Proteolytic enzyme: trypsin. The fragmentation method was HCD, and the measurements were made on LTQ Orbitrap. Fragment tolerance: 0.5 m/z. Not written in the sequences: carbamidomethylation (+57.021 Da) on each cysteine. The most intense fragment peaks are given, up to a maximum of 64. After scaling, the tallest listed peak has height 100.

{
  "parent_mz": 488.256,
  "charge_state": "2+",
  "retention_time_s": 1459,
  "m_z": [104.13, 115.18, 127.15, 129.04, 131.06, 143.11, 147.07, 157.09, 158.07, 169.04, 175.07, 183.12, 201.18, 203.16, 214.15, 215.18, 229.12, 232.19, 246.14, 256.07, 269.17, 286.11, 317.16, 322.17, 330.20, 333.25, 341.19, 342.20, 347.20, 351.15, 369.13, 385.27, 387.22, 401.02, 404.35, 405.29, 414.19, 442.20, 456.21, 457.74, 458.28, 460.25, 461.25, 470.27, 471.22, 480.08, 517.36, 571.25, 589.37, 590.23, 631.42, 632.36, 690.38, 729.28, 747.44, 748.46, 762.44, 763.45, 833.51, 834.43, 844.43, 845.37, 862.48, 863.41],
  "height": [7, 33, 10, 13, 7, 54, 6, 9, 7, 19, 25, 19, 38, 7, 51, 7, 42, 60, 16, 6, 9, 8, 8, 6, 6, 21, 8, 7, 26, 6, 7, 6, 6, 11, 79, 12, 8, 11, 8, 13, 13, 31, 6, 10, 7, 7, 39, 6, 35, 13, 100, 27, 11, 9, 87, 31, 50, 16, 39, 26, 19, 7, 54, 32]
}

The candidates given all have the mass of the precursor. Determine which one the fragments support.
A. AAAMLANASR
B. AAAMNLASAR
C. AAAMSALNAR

Candidate B, AAAMNLASAR.

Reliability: very strong, 99%
Peak assignments: 104.13 (imm(M)), 115.18 (a2), 143.11 (b2), 157.09 (y1-H2O), 175.07 (y1), 214.15 (b3), 246.14 (y2), 317.16 (a4), 333.25 (y3), 387.22 (y4-NH3), 404.35 (y4), 405.29 (y4 iso1), 442.20 (b5-NH3), 517.36 (y5), 631.42 (y6), 632.36 (y6 iso1), 762.44 (y7), 763.45 (y7 iso1), 833.51 (y8), 834.43 (y8 iso1)